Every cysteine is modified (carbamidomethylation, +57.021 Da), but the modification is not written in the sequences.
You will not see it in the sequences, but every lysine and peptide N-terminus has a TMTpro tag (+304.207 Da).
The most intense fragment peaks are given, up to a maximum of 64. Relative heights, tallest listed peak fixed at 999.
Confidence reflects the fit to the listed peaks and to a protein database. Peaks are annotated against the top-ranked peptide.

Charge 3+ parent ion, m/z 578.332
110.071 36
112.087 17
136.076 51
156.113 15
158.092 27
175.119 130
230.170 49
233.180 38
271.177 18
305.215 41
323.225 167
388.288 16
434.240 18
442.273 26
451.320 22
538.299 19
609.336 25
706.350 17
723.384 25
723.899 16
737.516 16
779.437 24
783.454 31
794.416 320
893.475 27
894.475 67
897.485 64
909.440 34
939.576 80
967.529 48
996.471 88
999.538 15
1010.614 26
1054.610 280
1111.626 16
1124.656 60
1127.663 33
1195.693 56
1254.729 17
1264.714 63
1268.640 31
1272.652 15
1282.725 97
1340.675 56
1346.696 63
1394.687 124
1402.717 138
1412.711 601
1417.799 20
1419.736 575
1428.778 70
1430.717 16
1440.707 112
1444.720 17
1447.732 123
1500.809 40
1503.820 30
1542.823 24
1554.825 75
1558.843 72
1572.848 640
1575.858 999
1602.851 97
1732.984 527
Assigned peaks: 175.119 -> y1 +R; 538.299 -> y4 +SYL; 609.336 -> y5 +A; 723.384 -> y6 +N; 794.416 -> y7 +A; 909.440 -> y8 +D; 996.471 -> y9 +S; 737.516 -> b1 +K; 939.576 -> b3 +SD; 1010.614 -> b4 +A; 1124.656 -> b5 +N; 1195.693 -> b6 +A; 1282.725 -> b7 +S; 158.092 -> y1-NH3; 271.177 -> y2-NH3; 434.240 -> y3-NH3; 706.350 -> y6-NH3; 1264.714 -> b7-H2O; 1254.729 -> a7; 1732.984 -> prec; 112.087 -> imm. R-NH3; 136.076 -> imm. Y; 305.215 -> cleaved tag
Candidate peptides:
1) KSDANASYLR	0.99
Mods: only the fixed ones
Formula: C63[13C]14H127N17[15N]4O23
Theoretical neutral mass: 1731.9765 Da
Matched intensity: 26%
Measured neutral mass: 1731.974 Da
Order taken from the database: Y8-L9

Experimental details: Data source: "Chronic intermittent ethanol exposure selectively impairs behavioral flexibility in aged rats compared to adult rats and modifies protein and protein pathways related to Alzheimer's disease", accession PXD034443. The biological material was derived from Rattus norvegicus. Recorded for this sample: material: hippocampus; time: aged (70 weeks old at start); tmt mix: ethanol gavage and water gavage rats; fraction: 8. Digestion was done with trypsin. The instrument was Q Exactive HF.